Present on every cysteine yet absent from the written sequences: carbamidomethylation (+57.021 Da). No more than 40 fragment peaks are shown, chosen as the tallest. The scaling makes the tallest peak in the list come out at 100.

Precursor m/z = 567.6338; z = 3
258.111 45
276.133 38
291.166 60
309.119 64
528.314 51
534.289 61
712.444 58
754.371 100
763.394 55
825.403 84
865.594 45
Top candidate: ADALKTYLAGYKDGSK
Confidence in the match: 90%
Not ruled out: none close
Modifications: none; Molecular formula: C76H121N19O25; Calculated monoisotopic mass: 1699.8781 Da; Precursor error: +0.9 ppm; Cleavages seen: 6 of 15; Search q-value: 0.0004
Fragment annotation: 754.371: y7, 825.403: y8, 534.289: y5, 291.166: y3, 763.394: b7, 258.111: b3

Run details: Species in the dataset: Synechococcus sp. and Picosynechococcus sp. PCC 7002. Protease: trypsin. Instrument for these spectra: Q Exactive HF-X. The software merged each recognised isotope cluster into one peak at charge 1.